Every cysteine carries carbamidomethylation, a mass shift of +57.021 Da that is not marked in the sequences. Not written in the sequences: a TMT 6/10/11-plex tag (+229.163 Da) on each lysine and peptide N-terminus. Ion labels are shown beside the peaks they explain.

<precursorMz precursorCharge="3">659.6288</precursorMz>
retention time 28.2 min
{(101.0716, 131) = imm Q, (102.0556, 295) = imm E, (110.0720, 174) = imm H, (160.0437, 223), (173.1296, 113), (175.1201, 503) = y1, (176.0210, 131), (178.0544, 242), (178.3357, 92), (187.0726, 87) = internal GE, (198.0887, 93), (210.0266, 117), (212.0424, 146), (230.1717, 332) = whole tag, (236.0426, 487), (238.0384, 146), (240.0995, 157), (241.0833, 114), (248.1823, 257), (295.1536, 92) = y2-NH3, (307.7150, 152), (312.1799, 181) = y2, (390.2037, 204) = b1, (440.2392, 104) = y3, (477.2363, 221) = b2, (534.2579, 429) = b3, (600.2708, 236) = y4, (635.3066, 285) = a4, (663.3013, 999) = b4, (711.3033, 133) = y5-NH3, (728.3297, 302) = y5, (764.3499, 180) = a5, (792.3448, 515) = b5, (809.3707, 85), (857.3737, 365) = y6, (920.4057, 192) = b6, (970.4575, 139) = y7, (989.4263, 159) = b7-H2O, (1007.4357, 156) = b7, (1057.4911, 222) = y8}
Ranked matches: {"CSGEEQSLEQCQHR": "99%"}
PTMs: only the fixed ones
Formula: C74[13C]4H126N25[15N]O30S2
Cleavages seen: 13 of 13

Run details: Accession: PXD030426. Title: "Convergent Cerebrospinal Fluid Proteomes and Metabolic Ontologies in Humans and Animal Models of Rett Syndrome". Species listed for the study: Homo sapiens and Rattus norvegicus. Tissue lysed in 8 M urea Tris buffer with protease and phosphatase inhibitors, trypsin digested overnight, TMT labelled and pooled; analysed on Orbitrap Fusion Lumos. Enzymatic digestion was performed using trypsin. Spectra were acquired by HCD fragmentation; the instrument was Orbitrap Fusion Lumos.